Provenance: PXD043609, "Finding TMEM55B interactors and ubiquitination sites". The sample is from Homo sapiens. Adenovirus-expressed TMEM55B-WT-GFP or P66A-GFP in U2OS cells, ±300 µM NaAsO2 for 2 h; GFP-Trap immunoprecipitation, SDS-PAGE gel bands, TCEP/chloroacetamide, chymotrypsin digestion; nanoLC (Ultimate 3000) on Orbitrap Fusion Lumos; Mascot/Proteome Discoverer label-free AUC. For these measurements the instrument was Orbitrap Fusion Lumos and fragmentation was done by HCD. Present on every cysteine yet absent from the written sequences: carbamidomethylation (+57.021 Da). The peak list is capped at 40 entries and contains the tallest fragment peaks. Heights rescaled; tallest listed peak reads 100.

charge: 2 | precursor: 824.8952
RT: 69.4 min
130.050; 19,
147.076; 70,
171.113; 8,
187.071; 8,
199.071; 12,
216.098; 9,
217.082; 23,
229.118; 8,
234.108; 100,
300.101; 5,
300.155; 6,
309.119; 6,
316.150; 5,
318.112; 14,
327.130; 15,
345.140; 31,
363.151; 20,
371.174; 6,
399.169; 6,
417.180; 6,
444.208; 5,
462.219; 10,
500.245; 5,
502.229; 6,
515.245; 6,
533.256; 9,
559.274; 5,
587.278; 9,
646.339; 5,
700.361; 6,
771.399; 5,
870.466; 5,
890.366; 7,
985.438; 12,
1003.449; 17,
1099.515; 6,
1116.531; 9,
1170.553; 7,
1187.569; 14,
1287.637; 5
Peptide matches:
* EGMVSSGQNLLAVESQ - 99%
PTMs: none | Formula: C67H113N19O27S | Calculated mass: 1647.7774 Da | Explained intensity: 84% | Cleavages seen: 10 of 15 | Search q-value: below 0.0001 | Taxon: Homo sapiens
Fragment annotation: 147.076 (y1) | 234.108 (y2) | 363.151 (y3) | 462.219 (y4) | 533.256 (y5) | 646.339 (y6) | 187.071 (b2) | 318.112 (b3) | 417.180 (b4) | 890.366 (b9) | 1003.449 (b10) | 1116.531 (b11) | 1187.569 (b12) | 130.050 (y1-NH3) | 216.098 (y2-H2O) | 217.082 (y2-NH3) | 345.140 (y3-H2O) | 444.208 (y4-H2O) | 515.245 (y5-H2O) | 300.101 (b3-H2O) | 399.169 (b4-H2O) | 985.438 (b10-H2O) | 1099.515 (b11-NH3) | 1170.553 (b12-NH3) | 171.113 (AV internal) | 229.118 (VE internal) | 300.155 (AVE internal) | 316.150 (VES internal)